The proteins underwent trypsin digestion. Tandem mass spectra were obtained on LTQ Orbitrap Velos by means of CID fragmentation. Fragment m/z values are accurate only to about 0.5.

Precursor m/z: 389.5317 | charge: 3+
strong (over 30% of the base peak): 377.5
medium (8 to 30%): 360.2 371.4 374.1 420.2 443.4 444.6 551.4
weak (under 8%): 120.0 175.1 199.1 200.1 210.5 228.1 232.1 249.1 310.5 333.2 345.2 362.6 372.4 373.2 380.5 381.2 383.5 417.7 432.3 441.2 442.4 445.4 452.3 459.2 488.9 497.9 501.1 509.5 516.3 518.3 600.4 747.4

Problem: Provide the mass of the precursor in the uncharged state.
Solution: Using (m/z − 1.00728) × 3, the mass is 1165.573 Da.

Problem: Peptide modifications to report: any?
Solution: None to report.

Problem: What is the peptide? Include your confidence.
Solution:
1. DGIKDAFSTGR - 99%

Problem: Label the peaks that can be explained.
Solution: Imm-F 120.0 | y1 175.1 | y2 232.1 | y3 333.2 | b7^2 374.1 | y7^2 377.5 | b8^2 417.7 | y4 420.2 | y8^2 441.2 | y9^2 497.9 | b6 600.4 | b7 747.4

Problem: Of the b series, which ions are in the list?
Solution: b6, b7 and b8.

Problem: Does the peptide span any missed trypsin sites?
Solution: The count is 1, after K4.

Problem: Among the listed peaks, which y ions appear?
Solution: y1, y2, y3, y4, y7, y8 and y9.